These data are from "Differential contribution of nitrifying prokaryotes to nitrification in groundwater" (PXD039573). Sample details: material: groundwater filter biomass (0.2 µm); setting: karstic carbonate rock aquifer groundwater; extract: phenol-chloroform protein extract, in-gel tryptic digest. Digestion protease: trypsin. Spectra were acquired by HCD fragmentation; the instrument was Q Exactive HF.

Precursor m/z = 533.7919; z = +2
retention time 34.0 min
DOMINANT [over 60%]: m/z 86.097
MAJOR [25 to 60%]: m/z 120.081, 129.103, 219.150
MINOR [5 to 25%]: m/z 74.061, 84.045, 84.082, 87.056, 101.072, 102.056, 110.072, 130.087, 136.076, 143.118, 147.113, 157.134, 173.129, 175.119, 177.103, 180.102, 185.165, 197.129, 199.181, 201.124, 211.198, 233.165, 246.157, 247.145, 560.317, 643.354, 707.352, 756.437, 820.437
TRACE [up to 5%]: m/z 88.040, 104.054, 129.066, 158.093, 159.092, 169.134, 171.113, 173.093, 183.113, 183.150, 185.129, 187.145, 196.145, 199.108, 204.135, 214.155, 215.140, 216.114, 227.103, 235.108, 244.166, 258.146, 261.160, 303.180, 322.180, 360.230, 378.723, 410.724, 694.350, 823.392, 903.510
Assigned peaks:
mz,ion
175.119,y1
560.317,y5
707.352,y6
820.437,y7
410.724,y7++
247.145,b2
360.230,b3
158.093,y1-NH3
643.354,y6-CH4SO
756.437,y7-CH4SO
378.723,y7-CH4SO++
903.510,y8-CH4SO
219.150,a2
187.145,internal LT-CO
197.129,internal LT-H2O
215.140,internal LT
233.165,internal FL-CO
261.160,internal FL
74.061,imm. T
86.097,imm. L/I
87.056,imm. N
104.054,imm. M
120.081,imm. F
Top candidate: VFLM(ox)GNLTR
Certainty: fairly high
Mods: oxidation on M4
Chemical formula: C47H79N13O13S
Monoisotopic mass: 1065.5641 Da
Precursor neutral mass: 1065.569 Da
Order taken from the database: V1-F2, G5-T8